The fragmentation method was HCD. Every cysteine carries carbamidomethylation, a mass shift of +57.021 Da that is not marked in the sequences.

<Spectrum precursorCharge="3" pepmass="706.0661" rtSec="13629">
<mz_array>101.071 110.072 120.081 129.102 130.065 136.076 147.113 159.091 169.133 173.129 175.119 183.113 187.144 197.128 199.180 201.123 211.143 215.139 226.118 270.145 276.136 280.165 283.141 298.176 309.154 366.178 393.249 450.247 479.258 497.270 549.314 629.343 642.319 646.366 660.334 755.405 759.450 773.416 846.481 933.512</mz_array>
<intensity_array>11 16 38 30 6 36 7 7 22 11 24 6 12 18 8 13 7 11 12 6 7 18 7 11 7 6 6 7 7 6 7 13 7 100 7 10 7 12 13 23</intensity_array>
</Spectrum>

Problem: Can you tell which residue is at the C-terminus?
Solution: R = arginine.

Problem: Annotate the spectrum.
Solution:
175.119,y1 +R
450.247,y3 +FQ
549.314,y4 +V
646.366,y5 +P
759.450,y6 +I
846.481,y7 +S
933.512,y8 +S
283.141,b3 +GPQ
497.270,b5 +TL
660.334,b6 +Y
773.416,b7 +L
629.343,y5-NH3
366.178,b4-H2O
479.258,b5-H2O
642.319,b6-H2O
755.405,b7-H2O
169.133,internal-PV-CO
173.129,internal-VT-CO
183.113,internal-VT-H2O
187.144,internal-TL-CO
197.128,internal-PV
201.123,internal-VT
211.143,internal-LP
215.139,internal-TL
226.118,internal-PQ
276.136,internal-FQ
280.165,internal-PVT-H2O
298.176,internal-PVT
101.071,imm(Q)
120.081,imm(F)
136.076,imm(Y)

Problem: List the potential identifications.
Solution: GPQTLYLPVTLSSIPVFQR
How sure: confident, 99%
Could also be: -

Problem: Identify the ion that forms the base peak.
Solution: The signal at m/z 646.366 is annotated y5: the last 5 residues (PVFQR), charge 1+.

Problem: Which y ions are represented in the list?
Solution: y1, y3, y4, y5, y6, y7 and y8.